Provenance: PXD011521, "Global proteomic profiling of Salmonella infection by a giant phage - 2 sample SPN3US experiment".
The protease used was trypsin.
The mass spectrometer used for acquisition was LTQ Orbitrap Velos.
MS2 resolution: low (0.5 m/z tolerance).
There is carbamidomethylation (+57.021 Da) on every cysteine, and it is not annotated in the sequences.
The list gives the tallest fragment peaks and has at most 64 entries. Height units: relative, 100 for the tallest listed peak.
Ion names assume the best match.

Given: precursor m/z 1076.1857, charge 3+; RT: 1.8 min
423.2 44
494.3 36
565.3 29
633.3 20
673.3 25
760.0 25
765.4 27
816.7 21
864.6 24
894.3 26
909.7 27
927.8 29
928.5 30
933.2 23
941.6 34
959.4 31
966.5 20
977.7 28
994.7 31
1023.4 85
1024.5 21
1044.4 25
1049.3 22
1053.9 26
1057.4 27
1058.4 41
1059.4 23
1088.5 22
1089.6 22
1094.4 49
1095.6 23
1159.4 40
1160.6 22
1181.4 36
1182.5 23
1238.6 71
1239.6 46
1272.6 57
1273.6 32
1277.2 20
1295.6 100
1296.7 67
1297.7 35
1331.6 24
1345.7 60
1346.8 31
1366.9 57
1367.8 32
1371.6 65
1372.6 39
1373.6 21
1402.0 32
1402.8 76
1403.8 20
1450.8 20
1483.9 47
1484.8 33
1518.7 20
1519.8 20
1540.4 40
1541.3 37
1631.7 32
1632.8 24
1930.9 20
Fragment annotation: 423.2 (y3) | 494.3 (y4) | 565.3 (y5) | 765.4 (y7) | 894.3 (y8) | 1023.4 (y9) | 1094.4 (y10) | 1181.4 (y11) | 1238.6 (y12) | 1295.6 (y13) | 927.8 (y18^2) | 977.7 (y19^2) | 633.3 (b5) | 959.4 (b8) | 1088.5 (b9) | 1159.4 (b10) | 1272.6 (b11) | 1371.6 (b12) | 1518.7 (b13) | 760.0 (b13^2) | 1631.7 (b14) | 816.7 (b14^2) | 909.7 (b16^2) | 1930.9 (b17) | 994.7 (b18^2) | 1331.6 (b25^2) | 1366.9 (b26^2) | 1402.0 (b27^2) | 1483.9 (b28^2) | 1540.4 (b29^2) | 1057.4 (b20-H2O^2) | 1024.5 (y9 13C) | 1095.6 (y10 13C) | 1160.6 (b10 13C) | 1182.5 (y11 13C) | 1239.6 (y12 13C) | 1273.6 (b11 13C) | 1296.7 (y13 13C) | 1372.6 (b12 13C) | 1519.8 (b13 13C) | 1632.8 (b14 13C)
Top candidate: LFQEDPQTEAIVM[Oxidation]IGEIGGSAEEEAAAYIK with an M+1 precursor, good, 85%
Modified residues: oxidation on M13; Intensity explained: 68%; Bonds covered: 21 of 29; Neutral mass: 3225.535 Da (M+1 peak)